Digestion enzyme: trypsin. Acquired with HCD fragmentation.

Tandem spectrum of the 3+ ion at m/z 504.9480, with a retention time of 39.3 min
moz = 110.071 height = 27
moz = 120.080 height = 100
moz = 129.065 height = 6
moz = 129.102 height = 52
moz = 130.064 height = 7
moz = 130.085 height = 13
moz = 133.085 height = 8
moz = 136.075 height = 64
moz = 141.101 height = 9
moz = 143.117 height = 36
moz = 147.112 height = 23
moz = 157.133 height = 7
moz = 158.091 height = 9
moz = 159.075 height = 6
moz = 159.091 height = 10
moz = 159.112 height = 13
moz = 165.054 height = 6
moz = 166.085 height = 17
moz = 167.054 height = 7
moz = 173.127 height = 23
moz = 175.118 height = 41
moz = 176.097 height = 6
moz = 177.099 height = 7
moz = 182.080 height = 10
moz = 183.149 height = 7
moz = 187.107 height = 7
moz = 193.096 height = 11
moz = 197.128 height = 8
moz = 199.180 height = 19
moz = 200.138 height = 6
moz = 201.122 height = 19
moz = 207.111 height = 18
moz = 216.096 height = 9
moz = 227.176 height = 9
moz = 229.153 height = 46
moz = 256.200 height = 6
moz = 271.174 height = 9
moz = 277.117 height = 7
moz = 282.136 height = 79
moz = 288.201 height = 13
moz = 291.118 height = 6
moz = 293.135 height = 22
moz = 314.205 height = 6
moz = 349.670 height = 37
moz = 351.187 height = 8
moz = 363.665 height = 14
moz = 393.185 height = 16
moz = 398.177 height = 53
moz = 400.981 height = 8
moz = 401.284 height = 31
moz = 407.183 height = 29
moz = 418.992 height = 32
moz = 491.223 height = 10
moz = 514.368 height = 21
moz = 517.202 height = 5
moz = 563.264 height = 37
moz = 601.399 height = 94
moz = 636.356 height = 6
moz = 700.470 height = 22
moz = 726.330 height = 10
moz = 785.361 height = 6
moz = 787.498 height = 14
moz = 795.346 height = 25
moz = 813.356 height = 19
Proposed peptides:
- (cam)-RHPDYSVSLLLR - uncertain
- RH(cam)PDYSVSLLLR - outside chance
Measured neutral mass: 1511.822 Da
Explained peaks under the best match: {"y5": 601.399, "b4++": 282.136, "imm(Y)": 136.075, "b6-H2O++": 398.177, "y1": 175.118, "b4": 563.264, "y3": 401.284, "b6++": 407.183, "imm(H)": 110.071, "b6-H2O": 795.346, "int SL-CO": 173.127, "y6": 700.470, "y4": 514.368, "int SL": 201.122, "int LL-CO": 199.180, "b6": 813.356, "y7": 787.498, "b5++": 363.665, "y2": 288.201, "int SV-CO": 159.112, "b5": 726.330, "b8-H2O++": 491.223, "int LL": 227.176, "y2-NH3": 271.174, "y1-NH3": 158.091, "b2": 351.187, "int SV": 187.107, "b2++": 176.097, "a6": 785.361, "int SLL": 314.205}